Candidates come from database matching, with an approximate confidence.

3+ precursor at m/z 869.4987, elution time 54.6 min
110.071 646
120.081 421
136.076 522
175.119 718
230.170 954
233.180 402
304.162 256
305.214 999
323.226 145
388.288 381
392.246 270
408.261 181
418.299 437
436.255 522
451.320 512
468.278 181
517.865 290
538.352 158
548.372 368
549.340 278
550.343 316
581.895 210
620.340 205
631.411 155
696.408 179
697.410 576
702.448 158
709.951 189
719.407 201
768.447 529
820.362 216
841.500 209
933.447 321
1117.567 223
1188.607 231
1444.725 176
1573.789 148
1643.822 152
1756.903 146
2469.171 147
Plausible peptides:
#1 (+304.21)-LK(+304.21)LAQQQAALLMQQEER (prob. 99%)
Molecular formula: C101[13C]14H198N28[15N]4O33S
Calculated mass: 2605.4871 Da
Error: -4.9 ppm
Intensity explained: 34%
Bonds covered: 11 of 16
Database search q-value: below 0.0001
Source protein: Splicing factor 3B subunit 2 (SF3B2, Q13435)
Location: 147-163
Precursor neutral mass: 2605.474 Da
Order not fixed by the main ion series: A9-L10, M12-E15
Annotated peaks:
| m/z | ion |
|---|---|
| 175.119 | y1 |
| 304.162 | y2 |
| 305.214 | tag ion |
| 418.299 | b1 |
| 517.865 | b4²⁺ |
| 581.895 | b5²⁺ |
| 709.951 | b7²⁺ |
| 820.362 | y6 |
| 933.447 | y7 |
| 1117.567 | y9 |
| 1188.607 | y10 |
| 1444.725 | y12 |
| 1643.822 | y14 |
| 1756.903 | y15 |

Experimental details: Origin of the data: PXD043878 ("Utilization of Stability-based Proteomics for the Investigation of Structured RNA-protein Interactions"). Sampled organism(s): Homo sapiens. Experimental condition: strain: LNCaP; material: nuclear lysate. Protease used: trypsin. Instrument: Orbitrap Exploris 480, HCD.